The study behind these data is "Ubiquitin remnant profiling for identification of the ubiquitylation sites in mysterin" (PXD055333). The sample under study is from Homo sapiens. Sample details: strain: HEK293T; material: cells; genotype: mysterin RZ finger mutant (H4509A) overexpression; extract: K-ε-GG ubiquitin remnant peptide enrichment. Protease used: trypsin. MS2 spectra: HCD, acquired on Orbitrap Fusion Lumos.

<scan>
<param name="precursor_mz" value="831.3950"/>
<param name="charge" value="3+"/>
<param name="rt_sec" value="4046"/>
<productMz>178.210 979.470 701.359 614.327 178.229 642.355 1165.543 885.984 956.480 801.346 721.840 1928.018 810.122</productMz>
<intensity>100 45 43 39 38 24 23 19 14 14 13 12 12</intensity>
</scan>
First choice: LSQK[GG]APSLEDGSDAFMSPQDVR
Estimated probability: 0.90
Modified residues: a diglycine remnant of ubiquitin on K4 | Calculated monoisotopic mass: 2491.1649 Da | Error: -0.7 ppm | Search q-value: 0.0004 | Organism: Homo sapiens | Measured neutral mass: 2491.163 Da | Order not shown by the fragments: L1-A5, P6-S12, F15-M16, P18-R22
Fragment annotation:
* 979.470 = y8
* 701.359 = y6
* 614.327 = y5
* 642.355 = b5
* 1165.543 = y10
* 721.840 = b13 2+